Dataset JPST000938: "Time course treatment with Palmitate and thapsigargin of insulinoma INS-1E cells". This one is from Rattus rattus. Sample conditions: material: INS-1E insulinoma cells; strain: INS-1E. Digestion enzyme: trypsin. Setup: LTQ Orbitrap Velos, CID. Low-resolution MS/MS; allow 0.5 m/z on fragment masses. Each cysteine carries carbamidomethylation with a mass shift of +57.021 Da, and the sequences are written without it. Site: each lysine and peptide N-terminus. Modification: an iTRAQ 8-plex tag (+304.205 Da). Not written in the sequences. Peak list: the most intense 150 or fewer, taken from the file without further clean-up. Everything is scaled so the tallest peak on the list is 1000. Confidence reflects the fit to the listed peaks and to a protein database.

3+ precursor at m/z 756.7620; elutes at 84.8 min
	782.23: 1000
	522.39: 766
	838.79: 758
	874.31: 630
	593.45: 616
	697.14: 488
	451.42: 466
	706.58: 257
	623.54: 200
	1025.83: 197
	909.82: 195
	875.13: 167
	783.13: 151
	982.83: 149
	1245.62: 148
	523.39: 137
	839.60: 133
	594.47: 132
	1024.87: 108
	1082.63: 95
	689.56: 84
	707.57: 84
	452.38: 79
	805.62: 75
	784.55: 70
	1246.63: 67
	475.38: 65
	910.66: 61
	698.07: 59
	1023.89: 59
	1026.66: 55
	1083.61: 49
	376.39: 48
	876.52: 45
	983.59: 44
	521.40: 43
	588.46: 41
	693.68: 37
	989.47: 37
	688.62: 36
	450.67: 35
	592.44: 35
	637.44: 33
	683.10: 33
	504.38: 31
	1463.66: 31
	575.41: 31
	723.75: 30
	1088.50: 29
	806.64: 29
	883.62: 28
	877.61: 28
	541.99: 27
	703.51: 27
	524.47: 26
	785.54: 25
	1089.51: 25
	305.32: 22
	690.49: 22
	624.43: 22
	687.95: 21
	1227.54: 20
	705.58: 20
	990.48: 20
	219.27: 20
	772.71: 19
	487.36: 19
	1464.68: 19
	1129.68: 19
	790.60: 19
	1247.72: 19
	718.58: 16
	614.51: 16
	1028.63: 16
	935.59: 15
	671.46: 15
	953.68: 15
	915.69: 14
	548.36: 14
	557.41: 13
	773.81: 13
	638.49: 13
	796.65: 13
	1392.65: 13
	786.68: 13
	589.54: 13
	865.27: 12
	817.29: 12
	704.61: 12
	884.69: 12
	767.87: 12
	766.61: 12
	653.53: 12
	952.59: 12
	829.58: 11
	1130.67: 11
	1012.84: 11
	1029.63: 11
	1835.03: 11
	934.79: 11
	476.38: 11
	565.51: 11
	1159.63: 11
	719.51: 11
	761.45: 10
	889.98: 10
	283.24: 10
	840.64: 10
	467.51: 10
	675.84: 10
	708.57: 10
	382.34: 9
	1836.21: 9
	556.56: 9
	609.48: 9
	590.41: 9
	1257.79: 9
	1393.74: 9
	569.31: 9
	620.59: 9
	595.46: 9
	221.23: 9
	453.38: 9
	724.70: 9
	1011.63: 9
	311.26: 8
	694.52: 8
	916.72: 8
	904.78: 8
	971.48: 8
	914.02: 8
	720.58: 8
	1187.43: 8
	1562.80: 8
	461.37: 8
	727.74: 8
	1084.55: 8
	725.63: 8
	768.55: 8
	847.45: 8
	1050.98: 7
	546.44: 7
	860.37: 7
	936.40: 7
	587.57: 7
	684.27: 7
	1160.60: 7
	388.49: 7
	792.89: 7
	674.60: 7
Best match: AVLDSYEYFAVLAAK
Probability correct: 99%
Elemental formula: C93[13C]14H166N22[15N]2O29; Calculated mass: 2267.2663 Da; Error: -0.9 ppm; Explained intensity: 72%; Order taken from the database: S5-E7
Peak assignments: 451.42 = y1, 522.39 = y2, 593.45 = y3, 706.58 = y4, 805.62 = y5, 876.52 = y6, 376.39 = b1, 475.38 = b2, 588.46 = b3, 703.51 = b4, 1082.63 = b7, 541.99 = b7(2+), 1245.62 = b8, 623.54 = b8(2+), 697.14 = b9(2+), 1463.66 = b10, 782.23 = b11(2+), 838.79 = b12(2+), 874.31 = b13(2+), 909.82 = b14(2+), 504.38 = y2-H2O, 575.41 = y3-H2O, 689.56 = y4-NH3, 687.95 = b9-H2O(2+), 452.38 = y1 iso1, 476.38 = b2 iso1, 523.39 = y2 iso1, 589.54 = b3 iso1, 594.47 = y3 iso1, 690.49 = y4-NH3 iso1, 704.61 = b4 iso1, 707.57 = y4 iso1, 806.64 = y5 iso1, 877.61 = y6 iso1, 1083.61 = b7 iso1, 1246.63 = b8 iso1, 1464.68 = b10 iso1